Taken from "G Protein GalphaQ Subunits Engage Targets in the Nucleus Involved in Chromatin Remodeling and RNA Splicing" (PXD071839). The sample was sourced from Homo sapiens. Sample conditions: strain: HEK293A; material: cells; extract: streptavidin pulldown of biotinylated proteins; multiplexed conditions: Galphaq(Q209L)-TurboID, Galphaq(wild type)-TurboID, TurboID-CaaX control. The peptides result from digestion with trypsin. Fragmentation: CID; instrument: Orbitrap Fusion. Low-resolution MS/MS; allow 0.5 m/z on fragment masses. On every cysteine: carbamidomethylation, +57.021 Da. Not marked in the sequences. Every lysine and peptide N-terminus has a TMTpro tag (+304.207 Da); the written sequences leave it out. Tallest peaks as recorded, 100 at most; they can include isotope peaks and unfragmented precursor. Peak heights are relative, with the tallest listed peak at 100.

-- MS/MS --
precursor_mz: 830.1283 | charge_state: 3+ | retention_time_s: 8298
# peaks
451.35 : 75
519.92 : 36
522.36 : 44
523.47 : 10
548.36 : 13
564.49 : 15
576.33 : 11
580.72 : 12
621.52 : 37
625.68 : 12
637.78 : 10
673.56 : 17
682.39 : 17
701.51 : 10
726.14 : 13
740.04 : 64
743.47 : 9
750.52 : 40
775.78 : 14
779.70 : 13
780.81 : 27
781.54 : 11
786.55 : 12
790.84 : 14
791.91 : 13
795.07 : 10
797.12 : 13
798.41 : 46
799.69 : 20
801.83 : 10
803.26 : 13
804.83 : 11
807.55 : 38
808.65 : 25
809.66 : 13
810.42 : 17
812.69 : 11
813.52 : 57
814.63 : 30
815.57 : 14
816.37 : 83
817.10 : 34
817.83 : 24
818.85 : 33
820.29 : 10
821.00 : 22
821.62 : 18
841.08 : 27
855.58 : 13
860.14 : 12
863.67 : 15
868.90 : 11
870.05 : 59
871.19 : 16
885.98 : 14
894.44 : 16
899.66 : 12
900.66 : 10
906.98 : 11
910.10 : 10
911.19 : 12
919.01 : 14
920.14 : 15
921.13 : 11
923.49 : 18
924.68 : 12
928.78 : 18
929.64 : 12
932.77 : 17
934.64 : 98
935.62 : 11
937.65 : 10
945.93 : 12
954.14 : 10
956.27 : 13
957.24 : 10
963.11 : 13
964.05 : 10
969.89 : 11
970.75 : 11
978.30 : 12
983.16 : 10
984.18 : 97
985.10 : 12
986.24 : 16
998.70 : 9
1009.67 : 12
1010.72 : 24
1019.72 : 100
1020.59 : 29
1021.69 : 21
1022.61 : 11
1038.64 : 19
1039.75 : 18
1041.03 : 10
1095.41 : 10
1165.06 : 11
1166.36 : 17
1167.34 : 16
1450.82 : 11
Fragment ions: y1 (451.35); b7^2 (519.92); y2 (522.36); y2 iso1 (523.47); a3 (548.36); b3 (576.33); y3 (621.52); b10-H2O^2 or b4 (673.56); b10^2 (682.39); y10^2 (726.14); b11^2 (740.04); y4 (750.52); b5 (786.55); b12^2 (813.52); y5 (863.67); b13^2 (870.05); b6 (923.49); b6 iso1 (924.68); b14^2 (934.64); b15^2 (984.18); y6 or b16-H2O^2 (1010.72); b16^2 (1019.72); b7 (1038.64); y10 (1450.82)
Candidate peptides:
1. AEAPLHDPDLDFLEVAK (99%)
Molecular formula: C101[13C]14H180N22[15N]4O34 | Calculated mass: 2487.3506 Da | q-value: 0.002 | Species: Homo sapiens | Observed mass: 2487.363 Da | Order not shown by the fragments: A1-A3, P4-L5, P8-L10